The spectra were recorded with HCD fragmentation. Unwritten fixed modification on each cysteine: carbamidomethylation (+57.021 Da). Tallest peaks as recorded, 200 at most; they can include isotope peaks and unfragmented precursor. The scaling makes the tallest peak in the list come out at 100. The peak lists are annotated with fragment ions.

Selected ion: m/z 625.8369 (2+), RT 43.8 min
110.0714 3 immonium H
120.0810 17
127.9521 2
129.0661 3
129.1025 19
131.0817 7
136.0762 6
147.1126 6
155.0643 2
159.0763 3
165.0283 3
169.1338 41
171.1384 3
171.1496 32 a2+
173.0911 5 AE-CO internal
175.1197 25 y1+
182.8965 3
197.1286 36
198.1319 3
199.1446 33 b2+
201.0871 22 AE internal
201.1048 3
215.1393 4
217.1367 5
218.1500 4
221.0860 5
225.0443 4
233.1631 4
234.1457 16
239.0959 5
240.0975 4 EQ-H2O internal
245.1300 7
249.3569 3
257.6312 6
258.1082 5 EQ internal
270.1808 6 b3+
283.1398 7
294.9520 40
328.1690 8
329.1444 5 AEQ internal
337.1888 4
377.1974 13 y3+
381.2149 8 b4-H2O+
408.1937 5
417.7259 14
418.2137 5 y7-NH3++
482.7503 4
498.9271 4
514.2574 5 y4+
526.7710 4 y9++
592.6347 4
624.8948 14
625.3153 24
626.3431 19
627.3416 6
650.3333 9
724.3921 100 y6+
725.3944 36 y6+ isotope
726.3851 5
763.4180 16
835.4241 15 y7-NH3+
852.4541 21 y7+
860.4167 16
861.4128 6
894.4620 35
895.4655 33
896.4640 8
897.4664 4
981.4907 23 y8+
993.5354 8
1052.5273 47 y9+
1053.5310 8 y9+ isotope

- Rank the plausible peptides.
  1. VVAEQPLHAMR	0.99